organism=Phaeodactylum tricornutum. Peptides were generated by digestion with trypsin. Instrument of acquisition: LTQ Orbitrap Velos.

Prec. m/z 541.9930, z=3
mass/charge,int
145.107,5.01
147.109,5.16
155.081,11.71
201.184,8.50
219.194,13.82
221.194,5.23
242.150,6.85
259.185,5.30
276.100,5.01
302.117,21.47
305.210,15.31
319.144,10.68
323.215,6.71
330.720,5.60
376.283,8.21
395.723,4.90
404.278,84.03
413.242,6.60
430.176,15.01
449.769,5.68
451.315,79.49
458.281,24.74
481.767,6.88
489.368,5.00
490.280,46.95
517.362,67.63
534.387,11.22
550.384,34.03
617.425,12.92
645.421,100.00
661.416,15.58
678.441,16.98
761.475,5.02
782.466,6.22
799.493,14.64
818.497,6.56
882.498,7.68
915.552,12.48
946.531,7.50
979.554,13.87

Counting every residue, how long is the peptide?
The peptide has 9 residues.

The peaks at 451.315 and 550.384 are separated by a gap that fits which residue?
A difference of 99.069 is observed; it matches valine (V), residue mass 99.068.

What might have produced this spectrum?
[iTRAQ8plex]-VLQPGM[Oxidation]QVK[iTRAQ8plex]
Estimated confidence: 99%

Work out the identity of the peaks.
451.315  y1
550.384  y2
678.441  y3
413.242  y4(2+)
882.498  y5
979.554  y6
490.280  y6(2+)
404.278  b1
517.362  b2
645.421  b3
799.493  b5
946.531  b6
661.416  y3-NH3
761.475  y4-CH4SO
818.497  y5-CH4SO
915.552  y6-CH4SO
458.281  y6-CH4SO(2+)
481.767  y6-NH3(2+)
782.466  b5-NH3
376.283  a1
489.368  a2
617.425  a3
155.081  int PG
242.150  int LQ
276.100  int M[Oxidation]Q
302.117  int PGM[Oxidation]
430.176  int QPGM[Oxidation]
305.210  cleaved tag

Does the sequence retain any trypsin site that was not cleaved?
Count: 0.